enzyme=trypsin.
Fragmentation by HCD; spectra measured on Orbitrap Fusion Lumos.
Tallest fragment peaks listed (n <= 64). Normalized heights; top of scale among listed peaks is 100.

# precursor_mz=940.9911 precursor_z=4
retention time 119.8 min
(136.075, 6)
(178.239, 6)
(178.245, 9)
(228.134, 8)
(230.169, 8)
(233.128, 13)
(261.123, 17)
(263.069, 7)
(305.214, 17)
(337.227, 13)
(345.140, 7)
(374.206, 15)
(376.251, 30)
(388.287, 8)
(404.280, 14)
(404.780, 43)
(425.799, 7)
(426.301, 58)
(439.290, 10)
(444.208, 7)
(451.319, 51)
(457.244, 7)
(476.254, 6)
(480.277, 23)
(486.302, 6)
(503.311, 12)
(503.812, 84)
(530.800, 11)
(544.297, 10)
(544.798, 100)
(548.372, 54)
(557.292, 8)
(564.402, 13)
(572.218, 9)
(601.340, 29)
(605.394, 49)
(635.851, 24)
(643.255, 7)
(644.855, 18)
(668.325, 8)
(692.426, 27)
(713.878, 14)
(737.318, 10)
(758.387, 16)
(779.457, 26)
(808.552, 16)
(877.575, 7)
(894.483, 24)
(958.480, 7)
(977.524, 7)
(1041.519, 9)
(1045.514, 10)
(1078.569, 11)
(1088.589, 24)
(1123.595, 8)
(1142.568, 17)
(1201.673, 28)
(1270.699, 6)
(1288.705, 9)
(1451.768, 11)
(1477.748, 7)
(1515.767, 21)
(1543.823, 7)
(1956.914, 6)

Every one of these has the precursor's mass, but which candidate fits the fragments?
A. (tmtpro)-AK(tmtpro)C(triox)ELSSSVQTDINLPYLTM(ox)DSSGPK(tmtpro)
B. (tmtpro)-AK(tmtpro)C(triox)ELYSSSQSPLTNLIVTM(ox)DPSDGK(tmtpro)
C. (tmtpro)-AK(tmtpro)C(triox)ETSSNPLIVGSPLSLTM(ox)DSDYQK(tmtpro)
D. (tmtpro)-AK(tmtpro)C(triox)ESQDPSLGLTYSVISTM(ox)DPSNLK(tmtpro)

The answer is A. Matched b and y ion counts: 21 for A, 11 for B, 8 for C and 11 for D.

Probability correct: 90%
Annotated peaks: 451.319: y1, 548.372: y2, 605.394: y3, 692.426: y4, 779.457: y5, 894.483: y6, 1041.519: y7, 1142.568: y8, 1515.767: y11, 758.387: y11 2+, 376.251: b1, 808.552: b2, 404.780: b2 2+, 480.277: b3 2+, 1088.589: b4, 544.798: b4 2+, 1201.673: b5, 601.340: b5 2+, 1288.705: b6, 644.855: b6 2+, 1123.595: b15 2+, 977.524: y7-CH4SO, 1078.569: y8-CH4SO, 1451.768: y11-CH4SO, 1270.699: b6-H2O, 635.851: b6-H2O 2+, 1543.823: b9-H2O, 228.134: internal-VQ, 233.128: internal-PY-CO, 261.123: internal-PY, 263.069: internal-M(ox)D, 345.140: internal-QTD, 374.206: internal-LPY, 444.208: internal-VQTD, 737.318: internal-PYLTM(ox)D, 136.075: Y immonium, 305.214: tag ion